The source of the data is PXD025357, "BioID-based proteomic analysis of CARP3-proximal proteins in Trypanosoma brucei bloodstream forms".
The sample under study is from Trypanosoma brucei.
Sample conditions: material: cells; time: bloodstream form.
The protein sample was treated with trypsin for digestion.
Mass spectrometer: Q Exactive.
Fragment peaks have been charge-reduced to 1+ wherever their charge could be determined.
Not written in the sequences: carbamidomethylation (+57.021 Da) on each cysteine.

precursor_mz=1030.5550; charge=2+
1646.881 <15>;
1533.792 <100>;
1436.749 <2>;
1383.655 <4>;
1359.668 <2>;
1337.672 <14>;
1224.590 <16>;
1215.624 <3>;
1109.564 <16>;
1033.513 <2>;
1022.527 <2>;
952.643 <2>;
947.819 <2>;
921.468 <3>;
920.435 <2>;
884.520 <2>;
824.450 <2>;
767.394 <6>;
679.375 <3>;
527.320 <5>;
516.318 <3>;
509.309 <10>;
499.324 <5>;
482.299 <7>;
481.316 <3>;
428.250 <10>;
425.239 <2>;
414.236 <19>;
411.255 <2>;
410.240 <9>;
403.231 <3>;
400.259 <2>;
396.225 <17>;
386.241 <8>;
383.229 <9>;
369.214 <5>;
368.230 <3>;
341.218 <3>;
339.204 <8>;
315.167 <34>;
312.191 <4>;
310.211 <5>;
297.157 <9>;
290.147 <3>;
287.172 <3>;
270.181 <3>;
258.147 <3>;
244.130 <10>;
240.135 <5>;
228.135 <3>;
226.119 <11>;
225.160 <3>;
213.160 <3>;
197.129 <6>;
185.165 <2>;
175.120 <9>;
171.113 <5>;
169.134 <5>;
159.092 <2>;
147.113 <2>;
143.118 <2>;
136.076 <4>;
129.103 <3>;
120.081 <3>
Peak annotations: 136.076 (imm. Y); 143.118 (int VA-CO); 169.134 (int PV-CO); 171.113 (int VA); 175.120 (y1); 185.165 (int VL-CO); 197.129 (int PV); 213.160 (int VL); 226.119 (b3-H2O); 240.135 (int SVA-H2O); 244.130 (b3); 258.147 (int SVA); 270.181 (int VAV); 287.172 (a4); 290.147 (y2); 297.157 (b4-H2O); 310.211 (int VLP); 315.167 (b4); 386.241 (a5); 396.225 (b5-H2O); 403.231 (y3); 414.236 (b5); 425.239 (int PVID); 499.324 (a6); 509.309 (b6-H2O); 516.318 (y4); 527.320 (b6); 679.375 (y5); 767.394 (y13++); 1022.527 (y8); 1109.564 (y9); 1224.590 (y10); 1337.672 (y11); 1436.749 (y12); 1533.792 (y13); 1646.881 (y14)
Putative peptide: GSVAVLPVIDSTNQYLLDR - 99%
Elemental formula: C91H150N24O30
Theoretical neutral mass: 2059.0950 Da
Precursor error: +0.2 ppm
Bond coverage: 14 of 18
Protein match: Bifunctional ligase/repressor BirA (birA, P06709)
Protein positions: 79-97
Measured neutral mass: 2059.095 Da
Peptide ends: one end was not made by the enzyme
Order not fixed by the main ion series: G1-V3, T12-Q14